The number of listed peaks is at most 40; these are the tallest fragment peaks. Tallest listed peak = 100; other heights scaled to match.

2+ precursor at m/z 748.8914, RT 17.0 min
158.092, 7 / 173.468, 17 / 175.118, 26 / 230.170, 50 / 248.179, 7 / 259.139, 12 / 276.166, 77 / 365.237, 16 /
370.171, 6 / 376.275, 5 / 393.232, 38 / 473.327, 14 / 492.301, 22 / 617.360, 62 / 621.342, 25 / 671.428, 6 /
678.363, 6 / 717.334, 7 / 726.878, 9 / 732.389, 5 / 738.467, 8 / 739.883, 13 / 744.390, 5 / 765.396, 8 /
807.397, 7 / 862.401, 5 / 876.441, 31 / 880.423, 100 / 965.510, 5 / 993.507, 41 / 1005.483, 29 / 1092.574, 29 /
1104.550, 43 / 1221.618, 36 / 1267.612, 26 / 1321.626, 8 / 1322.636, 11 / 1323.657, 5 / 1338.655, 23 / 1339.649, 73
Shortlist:
* (tmt)-YVEGSDIVETR: 0.99
Explained intensity: 74% | Backbone bonds with an ion: 10 of 10 | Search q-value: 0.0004 | Protein match: Putative GTP-binding protein (CTHT_0052700, G0SDR3) | Position in protein: 273-283 | Protein's organism: Chaetomium thermophilum | Observed mass: 1495.768 Da
Matched peaks: b_6+ 880.423, y_2+ 276.166, y_5+ 617.360, tag ion 230.170, y_10+ 1104.550, b_7+ 993.507, b_1+ 393.232, b_9+ 1221.618, y_8+ 876.441, y_9+ 1005.483, b_8+ 1092.574, y_1+ 175.118, b_3+ 621.342, b_2+ 492.301, a_1+ 365.237, p-H2O++ 739.883, y_2-NH3+ 259.139, b_5+ 765.396, y_1-NH3+ 158.092, b_4+ 678.363, y_6+ 732.389, a_7+ 965.510

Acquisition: Organism(s): Thermochaetoides thermophila. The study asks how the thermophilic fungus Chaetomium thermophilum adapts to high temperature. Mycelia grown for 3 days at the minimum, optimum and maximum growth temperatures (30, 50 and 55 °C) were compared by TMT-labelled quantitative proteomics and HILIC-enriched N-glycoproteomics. Experimental condition: strain: CGMCC 3.17990; material: mycelium; medium: CCM medium; time: 3 days growth; temperature: 30, 50 and 55 °C mixed in one TMT set; fraction: 2. The proteins had been digested by trypsin. Fragment spectra were generated by HCD and measured on Q Exactive Plus.